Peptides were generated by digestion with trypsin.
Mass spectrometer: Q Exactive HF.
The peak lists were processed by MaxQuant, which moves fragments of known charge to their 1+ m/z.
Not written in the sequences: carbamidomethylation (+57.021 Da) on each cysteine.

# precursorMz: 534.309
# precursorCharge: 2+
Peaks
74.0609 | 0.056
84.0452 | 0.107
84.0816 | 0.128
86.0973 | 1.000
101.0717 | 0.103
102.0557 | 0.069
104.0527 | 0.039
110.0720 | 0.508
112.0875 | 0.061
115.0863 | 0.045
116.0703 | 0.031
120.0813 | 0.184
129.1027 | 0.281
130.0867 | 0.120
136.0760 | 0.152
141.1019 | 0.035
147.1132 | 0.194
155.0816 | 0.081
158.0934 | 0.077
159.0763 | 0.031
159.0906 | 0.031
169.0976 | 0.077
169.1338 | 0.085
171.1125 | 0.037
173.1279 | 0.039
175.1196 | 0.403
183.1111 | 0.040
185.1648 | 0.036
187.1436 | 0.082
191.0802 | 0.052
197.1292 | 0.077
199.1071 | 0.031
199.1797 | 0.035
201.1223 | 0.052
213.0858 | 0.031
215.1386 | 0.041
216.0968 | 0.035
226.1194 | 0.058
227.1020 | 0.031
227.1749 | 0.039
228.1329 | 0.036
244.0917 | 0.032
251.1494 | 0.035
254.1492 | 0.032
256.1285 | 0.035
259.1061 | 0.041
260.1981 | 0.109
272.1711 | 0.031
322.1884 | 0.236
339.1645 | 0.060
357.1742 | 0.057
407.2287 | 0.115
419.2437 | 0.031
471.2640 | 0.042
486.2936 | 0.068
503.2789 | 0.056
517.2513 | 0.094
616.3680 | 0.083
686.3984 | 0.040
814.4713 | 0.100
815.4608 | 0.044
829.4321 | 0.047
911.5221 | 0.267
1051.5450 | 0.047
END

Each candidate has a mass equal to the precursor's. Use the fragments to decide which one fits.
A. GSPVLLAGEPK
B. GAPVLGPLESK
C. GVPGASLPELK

C, that is, GVPGASLPELK.

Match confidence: 0.99
Peak annotations:
immonium L/I: 86.0973
a2: 129.1027
y9: 911.5221
y1: 147.1132
immonium K-NH3: 84.0816
y1-NH3: 130.0867
y2: 260.1981
immonium E-H2O: 84.0452
y8: 814.4713
immonium E: 102.0557
y4: 486.2936
internal PGA: 226.1194
internal GAS: 216.0968
b3: 254.1492